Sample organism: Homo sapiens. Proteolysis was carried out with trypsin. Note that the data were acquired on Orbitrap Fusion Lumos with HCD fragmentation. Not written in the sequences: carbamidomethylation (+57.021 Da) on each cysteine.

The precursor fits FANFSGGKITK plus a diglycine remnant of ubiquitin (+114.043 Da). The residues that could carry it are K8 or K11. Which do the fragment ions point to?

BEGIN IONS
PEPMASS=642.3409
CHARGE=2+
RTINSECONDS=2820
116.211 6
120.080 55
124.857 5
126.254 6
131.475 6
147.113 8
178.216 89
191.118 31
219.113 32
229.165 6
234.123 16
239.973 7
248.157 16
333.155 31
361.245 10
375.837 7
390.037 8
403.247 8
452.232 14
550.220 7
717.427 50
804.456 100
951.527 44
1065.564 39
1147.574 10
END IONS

Assigned site K8: FANFSGGK[GG]ITK. The modification must be on K8, not on K11, to fit y1 at 147.113, y2 at 248.157 and y3 at 361.245.

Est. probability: 99%
Ion assignments:
y7	804.456
imm. F	120.080
y6	717.427
y8	951.527
y9	1065.564
b2	219.113
a2	191.118
b3	333.155
y2	248.157
y3	361.245
y1	147.113